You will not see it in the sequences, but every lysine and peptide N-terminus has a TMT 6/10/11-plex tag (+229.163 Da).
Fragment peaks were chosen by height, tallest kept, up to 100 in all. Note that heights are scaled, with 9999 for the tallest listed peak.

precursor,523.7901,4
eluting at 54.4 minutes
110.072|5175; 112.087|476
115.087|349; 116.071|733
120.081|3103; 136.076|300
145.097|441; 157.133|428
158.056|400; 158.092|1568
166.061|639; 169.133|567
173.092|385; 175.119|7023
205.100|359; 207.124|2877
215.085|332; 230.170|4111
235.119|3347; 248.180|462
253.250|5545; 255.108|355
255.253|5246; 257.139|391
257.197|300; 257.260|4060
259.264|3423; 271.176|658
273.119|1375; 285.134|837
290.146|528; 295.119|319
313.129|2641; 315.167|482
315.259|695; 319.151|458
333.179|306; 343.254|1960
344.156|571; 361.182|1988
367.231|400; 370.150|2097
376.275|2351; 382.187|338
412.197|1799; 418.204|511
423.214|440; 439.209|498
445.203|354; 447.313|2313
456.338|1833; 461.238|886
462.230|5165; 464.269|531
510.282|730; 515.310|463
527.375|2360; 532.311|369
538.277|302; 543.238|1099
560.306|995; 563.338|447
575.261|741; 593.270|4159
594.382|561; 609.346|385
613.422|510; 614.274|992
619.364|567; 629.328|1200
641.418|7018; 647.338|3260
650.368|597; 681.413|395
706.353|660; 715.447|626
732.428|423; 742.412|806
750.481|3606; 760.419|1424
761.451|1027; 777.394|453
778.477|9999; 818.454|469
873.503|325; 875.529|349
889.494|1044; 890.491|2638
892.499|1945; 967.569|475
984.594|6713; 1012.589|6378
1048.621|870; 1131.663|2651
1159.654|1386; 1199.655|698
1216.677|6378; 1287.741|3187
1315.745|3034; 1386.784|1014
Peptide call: LLANHPHFGVALMTADR 99%
Mods: only the fixed ones
Molecular formula: C91[13C]4H151N26[15N]O24S
Backbone bonds with an ion: 16 of 16
Order not fixed by the main ion series: none
Annotation:
H immonium	110.072
R-NH3 immonium	112.087
F immonium	120.081
internal TA-CO	145.097
y1-NH3	158.092
internal TA	173.092
y1	175.119
internal HP-CO	207.124
whole tag	230.170
internal HP	235.119
internal HF-CO	257.139
y2-NH3	273.119
internal HF	285.134
y2	290.146
a1	315.259
b1	343.254
y3-NH3	344.156
y3	361.182
internal PHF	382.187
internal PHFG	439.209
y4-NH3	445.203
b2	456.338
y4	462.230
b3	527.375
internal PHFGV	538.277
y5-H2O	575.261
y5	593.270
a4	613.422
b4	641.418
y6	706.353
a5	750.481
b5-NH3	761.451
y7	777.394
b5	778.477
b6	875.529
a7	984.594
b7	1012.589
a8	1131.663
b8	1159.654
b9-NH3	1199.655
b9	1216.677
b10	1315.745
b11	1386.784

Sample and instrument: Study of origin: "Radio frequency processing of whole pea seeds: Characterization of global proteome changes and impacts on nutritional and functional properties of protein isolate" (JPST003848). The sample was obtained from Lathyrus oleraceus subsp. oleraceus. Sample conditions: material: seed protein isolate. Digestion protease: trypsin. Instrument for these spectra: Q Exactive.